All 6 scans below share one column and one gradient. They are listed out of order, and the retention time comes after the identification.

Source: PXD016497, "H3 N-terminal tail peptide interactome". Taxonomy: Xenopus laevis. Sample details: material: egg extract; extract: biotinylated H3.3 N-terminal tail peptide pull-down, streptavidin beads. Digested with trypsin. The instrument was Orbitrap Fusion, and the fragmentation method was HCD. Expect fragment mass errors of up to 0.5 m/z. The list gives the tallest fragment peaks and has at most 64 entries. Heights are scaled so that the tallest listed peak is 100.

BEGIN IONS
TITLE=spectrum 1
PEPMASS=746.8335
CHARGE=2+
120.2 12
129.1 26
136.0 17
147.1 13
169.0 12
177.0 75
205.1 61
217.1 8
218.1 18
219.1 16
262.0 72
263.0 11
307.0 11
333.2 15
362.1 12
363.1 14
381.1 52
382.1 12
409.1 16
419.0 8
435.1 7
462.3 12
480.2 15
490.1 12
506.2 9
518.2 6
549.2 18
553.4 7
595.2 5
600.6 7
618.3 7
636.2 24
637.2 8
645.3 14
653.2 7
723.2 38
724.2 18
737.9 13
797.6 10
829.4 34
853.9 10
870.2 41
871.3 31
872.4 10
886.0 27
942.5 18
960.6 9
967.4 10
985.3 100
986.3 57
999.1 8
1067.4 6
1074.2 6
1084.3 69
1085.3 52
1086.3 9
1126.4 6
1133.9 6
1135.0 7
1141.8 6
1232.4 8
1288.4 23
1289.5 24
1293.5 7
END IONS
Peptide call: GFGFVDFSSSEDAK
Est. probability: 99%
Assigned peaks: y1-H2O = 129.1 | y1 = 147.1 | a2 = 177.0 | b2 = 205.1 | y2 = 218.1 | b3 = 262.0 | y3 = 333.2 | y7++ = 362.1 | a4 = 381.1 | b4 = 409.1 | y4 = 462.3 | a5 = 480.2 | b5-H2O = 490.1 | y5 = 549.2 | a6 = 595.2 | y6-H2O = 618.3 | y6 = 636.2 | y6 isotope = 637.2 | y7 = 723.2 | y7 isotope = 724.2 | p-H2O++ = 737.9 | y8 = 870.2 | y9-H2O = 967.4 | y9 = 985.3 | y9 isotope = 986.3 | y10-NH3 = 1067.4 | y10 = 1084.3 | y10 isotope = 1085.3 | y12 = 1288.4 | y12 isotope = 1289.5
tR = 78.4 min

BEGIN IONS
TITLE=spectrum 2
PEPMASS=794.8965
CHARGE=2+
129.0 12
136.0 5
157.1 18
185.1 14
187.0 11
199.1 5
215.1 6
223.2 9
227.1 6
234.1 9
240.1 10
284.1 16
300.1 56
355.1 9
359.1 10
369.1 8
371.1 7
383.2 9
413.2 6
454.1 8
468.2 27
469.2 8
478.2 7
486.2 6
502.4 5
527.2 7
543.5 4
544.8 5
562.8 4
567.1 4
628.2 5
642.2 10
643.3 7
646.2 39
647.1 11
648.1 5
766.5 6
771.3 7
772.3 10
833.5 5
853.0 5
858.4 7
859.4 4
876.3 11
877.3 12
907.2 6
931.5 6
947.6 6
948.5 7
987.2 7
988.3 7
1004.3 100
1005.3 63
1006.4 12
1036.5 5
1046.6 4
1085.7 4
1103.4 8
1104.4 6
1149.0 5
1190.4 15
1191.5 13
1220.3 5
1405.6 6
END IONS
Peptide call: AIDVSVPNFPADESK
Est. probability: 99%
Assigned peaks: y1-H2O = 129.0 | a2 = 157.1 | b2 = 185.1 | y2 = 234.1 | b3 = 300.1 | a4 = 371.1 | y8++ = 454.1 | b5-H2O = 468.2 | b5-H2O isotope = 469.2 | y4 = 478.2 | b5 = 486.2 | b6-H2O = 567.1 | y6-H2O = 628.2 | y6 = 646.2 | y6 isotope = 647.1 | y8 = 907.2 | y9 = 1004.3 | y9 isotope = 1005.3 | y10 = 1103.4 | y10 isotope = 1104.4 | y11 = 1190.4 | y11 isotope = 1191.5
tR = 72.4 min

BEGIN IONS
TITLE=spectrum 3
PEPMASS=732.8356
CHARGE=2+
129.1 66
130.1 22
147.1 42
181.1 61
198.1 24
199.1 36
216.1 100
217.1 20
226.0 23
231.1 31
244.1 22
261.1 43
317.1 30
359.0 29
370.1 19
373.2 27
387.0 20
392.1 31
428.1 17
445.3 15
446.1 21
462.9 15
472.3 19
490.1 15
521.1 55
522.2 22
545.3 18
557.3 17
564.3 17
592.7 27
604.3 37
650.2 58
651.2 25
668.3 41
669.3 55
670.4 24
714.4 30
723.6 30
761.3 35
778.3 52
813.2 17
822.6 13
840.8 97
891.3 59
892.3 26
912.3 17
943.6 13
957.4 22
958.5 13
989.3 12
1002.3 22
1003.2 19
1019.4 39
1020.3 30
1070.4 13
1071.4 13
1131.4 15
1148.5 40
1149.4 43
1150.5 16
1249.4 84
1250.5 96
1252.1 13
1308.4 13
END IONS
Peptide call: SQTEQLQEEMNK
Est. probability: 99%
Assigned peaks: y1-H2O = 129.1 | y1 = 147.1 | b2-H2O = 198.1 | b2-NH3 = 199.1 | b2 = 216.1 | y2-NH3 = 244.1 | y2 = 261.1 | b3 = 317.1 | y3 = 392.1 | b4-H2O = 428.1 | b4 = 446.1 | y4 = 521.1 | y4 isotope = 522.2 | y5 = 650.2 | y5 isotope = 651.2 | b6-H2O = 669.3 | b6-H2O isotope = 670.4 | p-H2O++ = 723.6 | y6 = 778.3 | y7 = 891.3 | y7 isotope = 892.3 | y8-NH3 = 1002.3 | y8 = 1019.4 | y8 isotope = 1020.3 | y9-NH3 = 1131.4 | y9 = 1148.5 | y10 = 1249.4
tR = 23.3 min

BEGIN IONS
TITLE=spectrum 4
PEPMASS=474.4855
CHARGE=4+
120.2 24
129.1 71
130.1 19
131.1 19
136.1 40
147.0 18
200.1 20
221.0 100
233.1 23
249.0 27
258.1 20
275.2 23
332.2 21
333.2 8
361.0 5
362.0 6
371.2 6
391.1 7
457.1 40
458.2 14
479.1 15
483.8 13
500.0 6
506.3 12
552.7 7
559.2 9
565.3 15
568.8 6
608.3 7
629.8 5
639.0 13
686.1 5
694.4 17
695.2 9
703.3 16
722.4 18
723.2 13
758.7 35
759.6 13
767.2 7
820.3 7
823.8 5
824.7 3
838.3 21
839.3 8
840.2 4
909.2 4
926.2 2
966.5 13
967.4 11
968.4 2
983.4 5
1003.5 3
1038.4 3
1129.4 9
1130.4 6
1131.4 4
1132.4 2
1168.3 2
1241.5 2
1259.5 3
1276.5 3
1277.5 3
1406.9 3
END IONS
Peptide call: TFLQEFYKDDEFGKK
Est. probability: 99%
Assigned peaks: immonium F = 120.2 | y1-H2O = 129.1 | immonium Y = 136.1 | y1 = 147.0 | a2 = 221.0 | b2 = 249.0 | y2-NH3 = 258.1 | y2 = 275.2 | y3 = 332.2 | y4 = 479.1 | y8++ = 483.8 | y9++ = 565.3 | y5 = 608.3 | y10-H2O++ = 629.8 | y10++ = 639.0 | y11-H2O++ = 694.4 | y11++ = 703.3 | y6 = 723.2 | y12-H2O++ or y12-NH3++ = 758.7 | y12++ = 767.2 | y7-H2O = 820.3 | y13++ = 823.8 | y7 = 838.3 | y7 isotope = 839.3 | y8 = 966.5 | y9 = 1129.4 | y9 isotope = 1130.4 | y10 = 1276.5 | y10 isotope = 1277.5
tR = 59.1 min

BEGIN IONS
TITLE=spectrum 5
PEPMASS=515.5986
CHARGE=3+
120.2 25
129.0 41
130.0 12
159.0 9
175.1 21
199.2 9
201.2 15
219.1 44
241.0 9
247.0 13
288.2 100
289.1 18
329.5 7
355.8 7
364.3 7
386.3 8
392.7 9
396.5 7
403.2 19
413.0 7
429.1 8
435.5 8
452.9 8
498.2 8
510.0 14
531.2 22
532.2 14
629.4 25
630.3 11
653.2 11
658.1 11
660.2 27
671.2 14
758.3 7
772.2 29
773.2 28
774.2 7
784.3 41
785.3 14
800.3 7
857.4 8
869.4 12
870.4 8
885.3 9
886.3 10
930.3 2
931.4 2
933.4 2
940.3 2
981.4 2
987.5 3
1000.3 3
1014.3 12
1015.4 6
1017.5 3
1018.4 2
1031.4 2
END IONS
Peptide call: [Gln->pyro-Glu]-QEFNRNIEKDIR
Est. probability: 99%
Assigned peaks: y1 = 175.1 | b2 = 241.0 | y2 = 288.2 | b5++ = 329.5 | y3 = 403.2 | y4 = 531.2 | b10++ = 629.4 | y10++ = 653.2 | b5 = 658.1 | y5 = 660.2 | b6 = 772.2 | y7-H2O = 869.4 | y7-H2O isotope = 870.4 | b7 = 885.3 | b8 = 1014.3 | b8 isotope = 1015.4
tR = 34.8 min

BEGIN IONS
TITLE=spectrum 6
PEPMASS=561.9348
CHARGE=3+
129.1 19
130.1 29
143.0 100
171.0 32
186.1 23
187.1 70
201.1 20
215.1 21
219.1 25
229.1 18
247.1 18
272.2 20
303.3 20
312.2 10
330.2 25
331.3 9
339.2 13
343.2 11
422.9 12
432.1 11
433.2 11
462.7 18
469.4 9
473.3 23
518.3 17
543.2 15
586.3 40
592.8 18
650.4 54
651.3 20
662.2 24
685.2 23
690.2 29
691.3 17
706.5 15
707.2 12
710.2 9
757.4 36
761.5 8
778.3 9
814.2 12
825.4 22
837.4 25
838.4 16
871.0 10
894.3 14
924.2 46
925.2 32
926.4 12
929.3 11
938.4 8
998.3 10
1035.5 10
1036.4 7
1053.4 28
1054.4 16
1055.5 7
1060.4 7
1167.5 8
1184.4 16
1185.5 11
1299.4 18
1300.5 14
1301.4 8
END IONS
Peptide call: GLTLDMESFEEERK
Est. probability: 99%
Assigned peaks: a2 = 143.0 | b2 = 171.0 | y3 = 432.1 | y7++ = 462.7 | y8-H2O++ = 518.3 | y4-H2O or y13+++ = 543.2 | y9++ = 592.8 | y10++ = 650.4 | y5 = 690.2 | y11++ = 707.2 | y12++ = 757.4 | y6 = 837.4 | y6 isotope = 838.4 | y7 = 924.2 | y7 isotope = 925.2 | y8 = 1053.4 | y8 isotope = 1054.4 | y9 = 1184.4 | y9 isotope = 1185.5 | y10 = 1299.4 | y10 isotope = 1300.5
tR = 62.0 min